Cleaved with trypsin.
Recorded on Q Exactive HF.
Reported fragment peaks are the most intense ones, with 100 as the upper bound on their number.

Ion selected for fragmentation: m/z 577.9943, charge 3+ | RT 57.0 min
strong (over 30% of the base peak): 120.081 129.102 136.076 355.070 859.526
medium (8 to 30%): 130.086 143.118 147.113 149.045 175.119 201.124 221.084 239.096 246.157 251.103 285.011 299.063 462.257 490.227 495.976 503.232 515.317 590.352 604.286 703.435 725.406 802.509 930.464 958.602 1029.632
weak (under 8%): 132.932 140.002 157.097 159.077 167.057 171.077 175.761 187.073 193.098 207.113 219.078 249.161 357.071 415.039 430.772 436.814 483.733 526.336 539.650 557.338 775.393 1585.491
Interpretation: DMKQTVAVGVIKDVTK
ID confidence: 0.99
Modified residues: none; Formula: C75H134N20O24S; Calculated mass: 1730.9601 Da; Mass error: +0.6 ppm; Bonds covered: 12 of 15; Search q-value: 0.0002; Measured neutral mass: 1730.961 Da
Assignments: 129.102 is y1-H2O | 859.526 is y8 | 703.435 is y6 | 147.113 is y1 | 130.086 is y1-NH3 | 1029.632 is y10 | 495.976 is y14 3+ | 515.317 is y10 2+ | 802.509 is y7 | 590.352 is y5 | 958.602 is y9 | 462.257 is y4 | 930.464 is b9 | 604.286 is b5 | 503.232 is b4 | 539.650 is y15 3+ | 219.078 is a2